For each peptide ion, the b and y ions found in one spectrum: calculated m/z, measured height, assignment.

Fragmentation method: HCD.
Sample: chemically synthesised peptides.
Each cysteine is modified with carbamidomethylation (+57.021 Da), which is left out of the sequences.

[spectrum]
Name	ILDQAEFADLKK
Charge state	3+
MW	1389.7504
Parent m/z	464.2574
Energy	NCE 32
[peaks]
m/z: 147.113 intensity: 0.70 id: y1 / m/z: 227.175 intensity: 0.45 id: b2 / m/z: 275.208 intensity: 0.40 id: y2 / m/z: 342.202 intensity: 0.14 id: b3 / m/z: 361.216 intensity: 0.17 id: y6(2+)
m/z: 388.292 intensity: 0.45 id: y3 / m/z: 461.256 intensity: 0.15 id: y8(2+) / m/z: 470.261 intensity: 0.19 id: b4 / m/z: 503.319 intensity: 0.43 id: y4 / m/z: 525.285 intensity: 0.28 id: y9(2+)
m/z: 541.298 intensity: 0.17 id: b5 / m/z: 574.356 intensity: 0.83 id: y5 / m/z: 582.798 intensity: 0.60 id: y10(2+) / m/z: 639.340 intensity: 0.56 id: y11(2+) / m/z: 670.341 intensity: 0.15 id: b6
m/z: 721.424 intensity: 1.00 id: y6 / m/z: 850.467 intensity: 0.48 id: y7 / m/z: 921.504 intensity: 0.87 id: y8 / m/z: 1049.563 intensity: 0.09 id: y9 / m/z: 1164.589 intensity: 0.07 id: y10

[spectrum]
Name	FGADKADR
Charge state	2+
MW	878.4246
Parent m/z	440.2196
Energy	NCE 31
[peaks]
m/z: 175.119 intensity: 1.00 id: y1 / m/z: 205.097 intensity: 0.27 id: b2 / m/z: 338.175 intensity: 0.22 id: y6(2+) / m/z: 361.183 intensity: 0.23 id: y3 / m/z: 366.685 intensity: 0.86 id: y7(2+)
m/z: 489.278 intensity: 0.25 id: y4 / m/z: 604.305 intensity: 0.28 id: y5 / m/z: 732.363 intensity: 0.27 id: y7

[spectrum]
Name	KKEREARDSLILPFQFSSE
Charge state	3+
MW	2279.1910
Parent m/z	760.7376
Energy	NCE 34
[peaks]
m/z: 129.102 intensity: 0.07 id: b2(2+) / m/z: 148.060 intensity: 0.34 id: y1 / m/z: 235.092 intensity: 0.51 id: y2 / m/z: 257.197 intensity: 0.01 id: b2 / m/z: 322.124 intensity: 0.09 id: y3
m/z: 386.240 intensity: 0.01 id: b3 / m/z: 449.764 intensity: 0.01 id: b7(2+) / m/z: 469.193 intensity: 0.03 id: y4 / m/z: 507.278 intensity: 0.09 id: b8(2+) / m/z: 550.794 intensity: 0.02 id: b9(2+)
m/z: 597.251 intensity: 0.01 id: y5 / m/z: 607.336 intensity: 0.12 id: b10(2+) / m/z: 663.878 intensity: 0.40 id: b11(2+) / m/z: 671.383 intensity: 0.02 id: b5 / m/z: 720.420 intensity: 1.00 id: b12(2+)
m/z: 742.421 intensity: 0.01 id: b6 / m/z: 768.946 intensity: 0.07 id: b13(2+) / m/z: 841.373 intensity: 0.03 id: y7 / m/z: 842.481 intensity: 0.39 id: b14(2+) / m/z: 898.522 intensity: 0.03 id: b7
m/z: 906.510 intensity: 0.54 id: b15(2+) / m/z: 954.457 intensity: 0.01 id: y8 / m/z: 980.044 intensity: 0.09 id: b16(2+) / m/z: 1013.549 intensity: 0.02 id: b8 / m/z: 1023.560 intensity: 0.03 id: b17(2+)
m/z: 1067.076 intensity: 0.01 id: b18(2+) / m/z: 1076.555 intensity: 0.01 id: y18(2+)

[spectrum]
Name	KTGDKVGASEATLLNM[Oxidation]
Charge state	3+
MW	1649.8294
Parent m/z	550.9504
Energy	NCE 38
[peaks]
m/z: 166.053 intensity: 1.00 id: y1 / m/z: 230.150 intensity: 0.04 id: b2 / m/z: 280.096 intensity: 0.26 id: y2 / m/z: 402.198 intensity: 0.09 id: b4 / m/z: 522.770 intensity: 0.08 id: b11(2+)
m/z: 530.293 intensity: 0.05 id: b5 / m/z: 573.293 intensity: 0.09 id: b12(2+) / m/z: 629.362 intensity: 0.06 id: b6 / m/z: 686.378 intensity: 0.03 id: b14(2+) / m/z: 686.383 intensity: 0.03 id: b7
m/z: 757.420 intensity: 0.05 id: b8 / m/z: 844.452 intensity: 0.02 id: b9 / m/z: 973.495 intensity: 0.04 id: b10 / m/z: 1145.580 intensity: 0.04 id: b12 / m/z: 1258.664 intensity: 0.02 id: b13